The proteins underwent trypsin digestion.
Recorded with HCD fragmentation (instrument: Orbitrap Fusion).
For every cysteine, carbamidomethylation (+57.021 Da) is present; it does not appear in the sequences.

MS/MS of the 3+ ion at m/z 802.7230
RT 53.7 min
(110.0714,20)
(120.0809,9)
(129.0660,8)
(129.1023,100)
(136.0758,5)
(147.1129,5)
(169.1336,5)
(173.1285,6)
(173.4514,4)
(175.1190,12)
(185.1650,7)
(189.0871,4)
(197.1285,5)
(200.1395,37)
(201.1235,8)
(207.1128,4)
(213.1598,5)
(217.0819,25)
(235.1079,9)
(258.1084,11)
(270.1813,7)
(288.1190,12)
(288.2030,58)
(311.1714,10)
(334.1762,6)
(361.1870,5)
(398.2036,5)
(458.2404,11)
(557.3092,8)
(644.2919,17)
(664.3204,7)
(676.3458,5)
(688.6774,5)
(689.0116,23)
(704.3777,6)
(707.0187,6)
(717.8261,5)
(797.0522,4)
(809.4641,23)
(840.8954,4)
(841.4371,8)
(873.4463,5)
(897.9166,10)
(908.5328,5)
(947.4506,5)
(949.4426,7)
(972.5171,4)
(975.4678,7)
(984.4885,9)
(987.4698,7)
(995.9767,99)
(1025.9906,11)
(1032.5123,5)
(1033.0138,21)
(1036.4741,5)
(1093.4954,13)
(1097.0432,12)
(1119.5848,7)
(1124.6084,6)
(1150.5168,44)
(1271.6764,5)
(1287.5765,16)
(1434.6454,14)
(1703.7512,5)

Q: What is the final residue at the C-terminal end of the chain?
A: Arginine, i.e. R.

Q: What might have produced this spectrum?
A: TDAKPVNFVFHGGSGSELCDIR (0.99)

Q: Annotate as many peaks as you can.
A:
995.9767: y18^2
288.2030: y2
1150.5168: y11
200.1395: AK internal
217.0819: b2
110.0714: immonium H
644.2919: y12^2
1287.5765: y12
1434.6454: y13
1093.4954: y10
288.1190: b3
175.1190: y1
458.2404: PVNF internal
897.9166: y16^2
311.1714: PVN internal
120.0809: immonium F
557.3092: PVNFV internal
987.4698: y18-17^2
949.4426: y8
1119.5848: b10
704.3777: PVNFVF internal
707.0187: y19^3
717.8261: y13^2
398.2036: b4-18
947.4506: y17^2
169.1336: PV-28 internal
676.3458: y5
361.1870: VNF internal
873.4463: b8
1036.4741: y9
197.1285: PV internal
972.5171: b9
840.8954: y15^2
189.0871: a2
797.0522: precursor-17^3